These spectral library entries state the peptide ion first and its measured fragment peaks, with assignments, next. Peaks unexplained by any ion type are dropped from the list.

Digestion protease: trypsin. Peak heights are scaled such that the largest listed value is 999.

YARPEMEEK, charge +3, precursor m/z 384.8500
102.0552	82 = immonium E;
104.0530	31 = immonium M;
129.1022	253 = y1-H2O;
130.0862	175 = y1-NH3;
136.0756	999 = immonium Y;
147.1127	176 = y1;
199.1075	18 = int PE-CO;
207.1124	77 = a2;
227.1026	21 = int PE;
228.1454	77 = int AR;
254.1608	22 = int RP;
258.1446	201 = y2-H2O;
261.0900	20 = int EM;
276.1548	112 = y2;
381.6699	25 = y6 2+;
387.1864	77 = y3-H2O;
391.2086	31 = b3;
405.1967	15 = y3;
454.2396	92 = int ARPE;
459.7205	67 = y7 2+;
486.2340	46 = y8-H2O 2+;
495.2387	497 = y8 2+;
536.2377	52 = y4;
589.3094	18 = a5;
617.3036	69 = b5;
744.3285	30 = y6-H2O;
748.3463	25 = b6;
762.3323	81 = y6
How sure: 0.99